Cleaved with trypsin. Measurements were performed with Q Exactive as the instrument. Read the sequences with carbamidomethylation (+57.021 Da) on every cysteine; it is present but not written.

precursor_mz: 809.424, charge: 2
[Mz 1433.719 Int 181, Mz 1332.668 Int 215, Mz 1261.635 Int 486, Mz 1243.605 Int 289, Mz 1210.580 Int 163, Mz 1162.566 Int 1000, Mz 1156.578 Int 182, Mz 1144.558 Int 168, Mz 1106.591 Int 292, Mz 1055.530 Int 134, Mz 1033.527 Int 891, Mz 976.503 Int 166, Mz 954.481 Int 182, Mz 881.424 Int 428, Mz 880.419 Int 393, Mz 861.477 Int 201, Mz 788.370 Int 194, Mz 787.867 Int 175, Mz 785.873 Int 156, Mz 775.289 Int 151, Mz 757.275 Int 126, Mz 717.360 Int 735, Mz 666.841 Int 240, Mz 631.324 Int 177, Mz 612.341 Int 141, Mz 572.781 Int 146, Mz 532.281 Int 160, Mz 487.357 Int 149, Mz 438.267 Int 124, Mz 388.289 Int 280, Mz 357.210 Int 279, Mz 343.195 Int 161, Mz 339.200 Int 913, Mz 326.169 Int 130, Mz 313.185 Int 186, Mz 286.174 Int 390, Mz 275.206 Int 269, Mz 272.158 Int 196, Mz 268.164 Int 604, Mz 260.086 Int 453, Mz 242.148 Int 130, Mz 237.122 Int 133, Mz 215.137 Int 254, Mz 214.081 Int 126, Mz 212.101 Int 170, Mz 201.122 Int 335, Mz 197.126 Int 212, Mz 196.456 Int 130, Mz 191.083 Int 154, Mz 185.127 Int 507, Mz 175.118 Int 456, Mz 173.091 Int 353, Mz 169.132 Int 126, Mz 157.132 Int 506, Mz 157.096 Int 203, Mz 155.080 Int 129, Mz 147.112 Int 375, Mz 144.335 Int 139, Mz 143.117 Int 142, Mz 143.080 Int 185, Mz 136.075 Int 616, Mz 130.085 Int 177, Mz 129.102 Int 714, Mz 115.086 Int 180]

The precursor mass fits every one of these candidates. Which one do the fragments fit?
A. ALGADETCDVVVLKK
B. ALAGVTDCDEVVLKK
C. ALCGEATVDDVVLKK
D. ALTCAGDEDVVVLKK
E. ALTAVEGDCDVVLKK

Select E (ALTAVEGDCDVVLKK).

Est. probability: 0.90
Matched peaks:
ion	m/z
y1-H2O+	129.102
y1-NH3+	130.085
y1+	147.112
internal TA-H2O	155.080
a2+	157.132
internal TA	173.091
b2+	185.127
internal LT-H2O	197.126
internal LT	215.137
b3-H2O+	268.164
internal TAV	272.158
y2+	275.206
b3+	286.174
b4-H2O+	339.200
b4+	357.210
y3+	388.289
b5-H2O+	438.267
y4+	487.357
y10-H2O++	572.781
y11++	631.324
y12++	666.841
y13++	717.360
y7+	861.477
y8+	976.503
y9+	1033.527
y10-H2O+	1144.558
y10+	1162.566
y11+	1261.635
y12+	1332.668
y13+	1433.719